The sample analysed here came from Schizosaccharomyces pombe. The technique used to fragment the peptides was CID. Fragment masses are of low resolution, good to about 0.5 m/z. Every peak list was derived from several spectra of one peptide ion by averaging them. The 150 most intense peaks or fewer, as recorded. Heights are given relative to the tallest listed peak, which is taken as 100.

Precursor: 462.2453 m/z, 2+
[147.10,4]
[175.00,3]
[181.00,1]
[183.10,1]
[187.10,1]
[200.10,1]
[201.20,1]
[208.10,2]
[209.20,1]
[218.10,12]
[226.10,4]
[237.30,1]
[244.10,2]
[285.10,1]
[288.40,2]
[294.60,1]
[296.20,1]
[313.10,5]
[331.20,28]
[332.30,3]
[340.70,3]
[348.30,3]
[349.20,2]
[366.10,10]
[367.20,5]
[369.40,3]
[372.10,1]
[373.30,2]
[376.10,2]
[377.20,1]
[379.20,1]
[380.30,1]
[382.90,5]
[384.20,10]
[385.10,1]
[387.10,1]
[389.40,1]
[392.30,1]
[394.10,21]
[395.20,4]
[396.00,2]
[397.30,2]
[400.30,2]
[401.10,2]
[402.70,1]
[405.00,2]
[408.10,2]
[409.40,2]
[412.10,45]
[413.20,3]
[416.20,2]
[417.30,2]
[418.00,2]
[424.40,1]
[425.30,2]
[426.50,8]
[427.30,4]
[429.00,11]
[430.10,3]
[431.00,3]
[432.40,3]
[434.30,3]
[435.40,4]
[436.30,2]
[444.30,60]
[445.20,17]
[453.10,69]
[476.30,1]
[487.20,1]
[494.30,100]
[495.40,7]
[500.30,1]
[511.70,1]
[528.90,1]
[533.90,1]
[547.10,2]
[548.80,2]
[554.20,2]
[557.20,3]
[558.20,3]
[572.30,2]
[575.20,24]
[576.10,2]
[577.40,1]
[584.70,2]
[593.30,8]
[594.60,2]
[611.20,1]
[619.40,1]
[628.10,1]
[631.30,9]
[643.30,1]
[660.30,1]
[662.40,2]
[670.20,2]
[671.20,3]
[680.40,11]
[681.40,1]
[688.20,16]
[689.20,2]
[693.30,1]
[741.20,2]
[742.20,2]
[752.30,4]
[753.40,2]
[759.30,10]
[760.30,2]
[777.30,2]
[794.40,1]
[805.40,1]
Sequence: ENSVYLAK
How sure: 0.99
Modifications: none; Molecular formula: C41H66N10O14; Calculated monoisotopic mass: 922.4760 Da; Intensity explained: 53%; Protein match: Checkpoint signal transducer rad25 (rad25, P42657); Protein positions: 6-13; Protein's organism: Schizosaccharomyces pombe; Residues whose order the peaks leave open: E1-N2, S3-V4, Y5-L6
Fragment matches:
mz,ion
494.30,y4
453.10,precursor-H2O++
412.10,b4-H2O
331.20,y3 or b3
575.20,b5-H2O
688.20,b6-H2O
218.10,y2
680.40,y6
759.30,b7-H2O
495.40,y4 isotope
313.10,b3-H2O
226.10,b2-H2O
147.10,y1
340.70,y6++
576.10,b5-H2O isotope
689.20,b6-H2O isotope
760.30,b7-H2O isotope
681.40,y6 isotope